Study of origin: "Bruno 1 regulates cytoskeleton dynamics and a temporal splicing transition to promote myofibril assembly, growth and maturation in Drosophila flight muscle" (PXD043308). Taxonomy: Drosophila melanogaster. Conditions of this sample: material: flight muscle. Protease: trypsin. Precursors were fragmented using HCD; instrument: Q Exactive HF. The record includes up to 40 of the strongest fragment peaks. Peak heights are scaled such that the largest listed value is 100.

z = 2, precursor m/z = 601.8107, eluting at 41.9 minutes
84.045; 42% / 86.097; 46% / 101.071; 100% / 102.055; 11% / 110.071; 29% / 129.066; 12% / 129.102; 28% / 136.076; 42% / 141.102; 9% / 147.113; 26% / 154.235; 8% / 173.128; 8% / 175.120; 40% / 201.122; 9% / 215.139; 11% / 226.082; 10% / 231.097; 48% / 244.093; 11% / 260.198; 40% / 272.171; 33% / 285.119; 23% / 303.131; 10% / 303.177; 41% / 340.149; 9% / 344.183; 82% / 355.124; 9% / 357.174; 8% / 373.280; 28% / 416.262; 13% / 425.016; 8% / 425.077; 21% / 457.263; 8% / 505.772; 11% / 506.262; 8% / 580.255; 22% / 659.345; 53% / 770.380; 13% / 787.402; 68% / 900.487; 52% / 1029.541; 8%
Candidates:
  SSQLQNELGAR	0.99
Monoisotopic mass: 1201.6051 Da; Mass error: +1.4 ppm; Matched intensity: 51%; Bond coverage: 6 of 10; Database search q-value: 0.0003; From protein: FAD-dependent oxidoreductase domain-containing protein 1 homolog (l(2)37Bb, Q9VJ10); Organism: Drosophila melanogaster; Precursor neutral mass: 1201.607 Da; Order not shown by the fragments: S1-Q3, N6-E7, G9-A10
Peak identities: 84.05: immonium E-H2O; 86.10: immonium L/I; 101.07: immonium Q; 102.06: immonium E; 175.12: y1; 285.12: b3-H2O; 303.13: b3; 303.18: y3; 357.17: internal NEL; 416.26: y4; 505.77: y9-H2O 2+; 506.26: y9-NH3 2+; 659.35: y6; 770.38: y7-NH3; 787.40: y7; 900.49: y8